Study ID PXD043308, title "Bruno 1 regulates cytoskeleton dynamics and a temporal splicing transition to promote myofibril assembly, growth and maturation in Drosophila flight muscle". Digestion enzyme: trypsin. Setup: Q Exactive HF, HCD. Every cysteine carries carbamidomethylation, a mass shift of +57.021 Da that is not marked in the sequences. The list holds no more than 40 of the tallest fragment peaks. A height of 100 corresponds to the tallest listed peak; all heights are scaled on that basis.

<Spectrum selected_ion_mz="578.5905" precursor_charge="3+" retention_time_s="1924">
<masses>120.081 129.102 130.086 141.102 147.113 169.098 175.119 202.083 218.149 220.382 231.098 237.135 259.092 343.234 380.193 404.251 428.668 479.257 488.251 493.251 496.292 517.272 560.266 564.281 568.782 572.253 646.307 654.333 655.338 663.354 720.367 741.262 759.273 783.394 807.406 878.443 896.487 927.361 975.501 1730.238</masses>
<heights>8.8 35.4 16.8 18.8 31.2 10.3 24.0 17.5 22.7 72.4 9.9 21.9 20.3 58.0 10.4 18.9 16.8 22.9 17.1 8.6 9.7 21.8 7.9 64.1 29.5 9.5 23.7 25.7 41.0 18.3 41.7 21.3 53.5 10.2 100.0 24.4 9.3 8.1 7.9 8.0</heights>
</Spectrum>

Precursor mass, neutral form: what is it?
1732.750 Da = 3 × (m/z − 1.00728).

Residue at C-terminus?
Lysine (K)

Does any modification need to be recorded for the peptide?
Yes. On the peptide: oxidation on M3.

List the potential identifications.
SNM(ox)GHSEPASGVCSVAK - 0.99

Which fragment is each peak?
y(8) at 807.406 | y(5) at 564.281 | b(7) at 759.273 | y(7) at 720.367 | y(1)-H2O at 129.102 | y(1) at 147.113 | y(9) at 878.443 | y(2) at 218.149 | b(7)-H2O at 741.262 | y(4) at 404.251 | internal-PA-CO at 141.102 | y(6) at 663.354 | b(2) at 202.083 | y(10)^2+ at 488.251 | y(1)-NH3 at 130.086 | b(8)^2+ at 428.668 | internal-PA at 169.098 | internal-PASGVC at 572.253 | b(9) at 927.361 | y(10) at 975.501

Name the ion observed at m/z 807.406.
m/z 807.406: y(8), the last 8 residues (SGVCSVAK), charge 1+.